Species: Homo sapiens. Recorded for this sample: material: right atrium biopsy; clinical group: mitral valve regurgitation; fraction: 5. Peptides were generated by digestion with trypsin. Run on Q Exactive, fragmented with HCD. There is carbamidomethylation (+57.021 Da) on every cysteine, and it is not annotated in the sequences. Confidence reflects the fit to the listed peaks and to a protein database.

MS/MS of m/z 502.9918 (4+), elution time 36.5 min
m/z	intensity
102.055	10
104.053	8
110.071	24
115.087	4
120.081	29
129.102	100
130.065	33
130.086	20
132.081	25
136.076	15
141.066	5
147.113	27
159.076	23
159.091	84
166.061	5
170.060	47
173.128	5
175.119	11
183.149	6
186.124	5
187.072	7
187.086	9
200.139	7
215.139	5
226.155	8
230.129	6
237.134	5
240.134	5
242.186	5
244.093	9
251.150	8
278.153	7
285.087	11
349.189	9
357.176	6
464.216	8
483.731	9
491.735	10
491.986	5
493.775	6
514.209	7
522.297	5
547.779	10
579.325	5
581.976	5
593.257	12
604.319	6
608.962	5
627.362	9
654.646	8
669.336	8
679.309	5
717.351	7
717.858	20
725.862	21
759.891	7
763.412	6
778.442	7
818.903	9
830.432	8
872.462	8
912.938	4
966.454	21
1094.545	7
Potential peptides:
#1 WDAWNELKGTSKEDAMK 99%
Mods: none; Mass error: +1.0 ppm; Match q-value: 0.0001; Source protein: Acyl-CoA-binding protein (DBI, P07108); Location: 56-72; Precursor neutral mass: 2007.938 Da; Residues the ladder does not order: W1-A3, N5-E6, G9-K12
What each peak is:
y1: 147.113
y2: 278.153
y3: 349.189
y4: 464.216
y5: 593.257
y9: 966.454
y9++: 483.731
y10: 1094.545
y10++: 547.779
y11++: 604.319
y13++: 725.862
y14++: 818.903
y1-H2O: 129.102
y1-NH3: 130.086
y13-NH3++: 717.351
internal-NEL: 357.176
immonium E: 102.055
immonium M: 104.053
immonium W: 159.091